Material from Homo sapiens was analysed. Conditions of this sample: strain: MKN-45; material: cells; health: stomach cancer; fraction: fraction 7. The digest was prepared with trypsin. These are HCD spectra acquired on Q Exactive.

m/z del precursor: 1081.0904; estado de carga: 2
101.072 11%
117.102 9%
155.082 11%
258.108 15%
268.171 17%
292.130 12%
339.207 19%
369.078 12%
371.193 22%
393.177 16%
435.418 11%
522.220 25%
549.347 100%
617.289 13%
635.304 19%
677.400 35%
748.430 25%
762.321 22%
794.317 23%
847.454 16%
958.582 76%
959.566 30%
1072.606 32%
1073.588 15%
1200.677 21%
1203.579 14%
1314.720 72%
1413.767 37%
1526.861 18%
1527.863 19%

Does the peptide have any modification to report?
Yes, list a heavy SILAC label on R19.

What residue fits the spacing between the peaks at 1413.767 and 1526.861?
The match is leucine or isoleucine (L/I): gap 113.094, residue mass 113.084.

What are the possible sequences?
{"TYQELLVNQNPIAQPLASR[Label:13C(6)]": "99%"}

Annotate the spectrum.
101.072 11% [immonium Q]
117.102 9% [?]
155.082 11% [?]
258.108 15% [int. QE]
268.171 17% [y2]
292.130 12% [int. YQ]
339.207 19% [y3]
369.078 12% [?]
371.193 22% [int. QEL]
393.177 16% [b3]
435.418 11% [?]
522.220 25% [b4]
549.347 100% [y5]
617.289 13% [b5-18]
635.304 19% [b5]
677.400 35% [y6]
748.430 25% [y7]
762.321 22% [?]
794.317 23% [?]
847.454 16% [b7]
958.582 76% [y9]
959.566 30% [?]
1072.606 32% [y10]
1073.588 15% [?]
1200.677 21% [y11]
1203.579 14% [b10]
1314.720 72% [y12]
1413.767 37% [y13]
1526.861 18% [y14]
1527.863 19% [y14 13C]

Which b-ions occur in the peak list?
b3, b4, b5, b7 and b10.

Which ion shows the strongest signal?
m/z 549.347 is y5: the last 5 residues (PLASR), charge 1+.